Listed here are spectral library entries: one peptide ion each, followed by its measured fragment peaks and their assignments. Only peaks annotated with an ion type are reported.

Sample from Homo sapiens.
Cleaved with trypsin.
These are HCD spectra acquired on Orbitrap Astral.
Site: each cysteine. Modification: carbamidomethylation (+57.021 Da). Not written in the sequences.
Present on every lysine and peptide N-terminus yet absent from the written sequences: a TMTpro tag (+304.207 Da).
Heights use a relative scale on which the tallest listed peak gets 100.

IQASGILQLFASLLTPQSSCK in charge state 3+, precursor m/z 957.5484
{120.080, 31} Imm-F
{201.123, 7} internal-SL
{215.138, 12} internal-LT
{226.118, 13} internal-PQ
{242.149, 38} internal-LQ
{261.160, 7} internal-LF
{305.213, 22} intact tag
{313.148, 10} internal-PQS
{418.299, 15} b1+
{451.318, 25} y1+
{505.766, 16} y6++
{546.358, 16} b2+
{611.351, 20} y2+
{617.395, 15} b3+
{698.380, 20} y3+
{704.427, 17} b4+
{743.439, 7} b5-H2O+
{761.447, 79} b5+
{785.416, 30} y4+
{846.534, 11} a6+
{874.532, 97} b6+
{987.614, 33} b7+
{1010.523, 100} y6+
{1111.575, 21} y7+
{1115.676, 35} b8+
{1224.659, 8} y8+
{1228.758, 15} b9+
Confidence: 0.99

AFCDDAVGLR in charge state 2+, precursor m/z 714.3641
{120.081, 9} Imm-F
{158.093, 8} y1-NH3+
{175.117, 23} y1+
{288.203, 7} y2+
{328.197, 14} y3-NH3+
{376.251, 17} b1+
{391.093, 7} internal-CDD
{515.328, 100} y5+
{523.316, 7} b2+
{612.340, 7} y6-H2O+
{630.353, 52} y6+
{745.383, 7} y7+
{913.408, 14} b5+
{1052.474, 7} y9+
Confidence: 0.99

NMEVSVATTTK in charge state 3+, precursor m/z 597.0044
{159.113, 14} internal-VS-CO
{169.097, 14} internal-VS-H2O
{187.108, 15} internal-VS
{419.260, 41} b1+
{451.319, 69} y1+
{522.303, 13} a2+
{550.296, 26} b2+
{552.368, 78} y2+
{591.335, 48} p-NH3+++
{653.414, 45} y3+
{679.338, 100} b3+
{750.409, 9} a4+
{754.464, 30} y4+
{778.406, 41} b4+
{825.510, 30} y5+
{847.432, 64} b5-H2O+
{865.443, 54} b5+
{964.503, 30} b6+
Confidence: 0.99

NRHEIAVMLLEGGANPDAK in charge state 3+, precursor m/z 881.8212
{185.092, 6} internal-PD-CO
{186.088, 9} internal-AN
{212.103, 7} internal-NP
{213.086, 10} internal-PD
{245.131, 5} internal-ML
{305.214, 12} intact tag
{357.176, 5} internal-LEGG
{367.723, 11} y4++
{421.232, 6} b4++
{451.318, 33} y1+
{477.773, 12} b5++
{504.782, 9} b6-NH3++
{513.292, 56} b6++
{522.357, 52} y2+
{554.320, 20} b7-NH3++
{562.828, 95} b7++
{619.834, 9} b8-NH3++
{628.347, 100} b8++
{637.384, 23} y3+
{684.889, 83} b9++
{716.421, 10} y4-H2O+
{734.436, 94} y4+
{741.431, 34} b10++
{805.952, 26} b11++
{834.469, 16} b12++
{848.481, 13} y5+
{854.464, 7} b13-NH3++
{862.977, 25} b13++
{898.498, 12} b14++
{955.516, 6} b15++
{976.534, 9} y7+
{1008.565, 6} b6-NH3+
{1033.557, 12} y8+
{1124.652, 7} b7+
{1255.681, 24} b8+
{1368.771, 12} b9+
Confidence: 0.99